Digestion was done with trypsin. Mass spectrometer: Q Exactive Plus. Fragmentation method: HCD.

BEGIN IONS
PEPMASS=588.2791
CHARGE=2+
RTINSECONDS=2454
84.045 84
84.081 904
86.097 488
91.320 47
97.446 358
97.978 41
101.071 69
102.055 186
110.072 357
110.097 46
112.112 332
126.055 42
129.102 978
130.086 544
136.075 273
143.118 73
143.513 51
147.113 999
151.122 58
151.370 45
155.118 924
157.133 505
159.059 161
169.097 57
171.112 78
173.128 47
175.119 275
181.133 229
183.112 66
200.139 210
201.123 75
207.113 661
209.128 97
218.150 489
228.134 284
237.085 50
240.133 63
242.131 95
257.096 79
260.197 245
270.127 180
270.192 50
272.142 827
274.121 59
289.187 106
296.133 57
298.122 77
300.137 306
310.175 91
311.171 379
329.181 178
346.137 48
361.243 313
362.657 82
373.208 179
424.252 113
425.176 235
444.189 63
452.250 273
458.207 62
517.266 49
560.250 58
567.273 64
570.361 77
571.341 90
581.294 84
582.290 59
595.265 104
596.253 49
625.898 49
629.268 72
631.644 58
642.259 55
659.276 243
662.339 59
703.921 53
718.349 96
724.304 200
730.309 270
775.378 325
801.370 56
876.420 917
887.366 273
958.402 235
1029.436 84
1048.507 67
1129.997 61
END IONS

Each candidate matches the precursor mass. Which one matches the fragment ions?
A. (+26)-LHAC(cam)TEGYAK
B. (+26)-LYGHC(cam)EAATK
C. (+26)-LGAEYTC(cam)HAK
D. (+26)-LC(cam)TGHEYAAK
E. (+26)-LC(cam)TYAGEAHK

D, which is (+26)-LC(cam)TGHEYAAK. Matching the b and y ions to the spectrum gives 5 for A, 2 for B, 4 for C, 17 for D and 5 for E.

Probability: 0.85
Labelled peaks:
147.113 → y1
218.150 → y2
289.187 → y3
452.250 → y4
581.294 → y5
718.349 → y6
775.378 → y7
876.420 → y8
300.137 → b2
458.207 → b4
595.265 → b5
724.304 → b6
362.657 → b6 2+
887.366 → b7
444.189 → b7 2+
958.402 → b8
1029.436 → b9
129.102 → y1-H2O
130.086 → y1-NH3
200.139 → y2-H2O
201.123 → y2-NH3
112.112 → a1
272.142 → a2
567.273 → a5
296.133 → internal-TGH
425.176 → internal-TGHE
84.045 → E-H2O immonium
84.081 → K-NH3 immonium
86.097 → L/I immonium
102.055 → E immonium
110.072 → H immonium
136.075 → Y immonium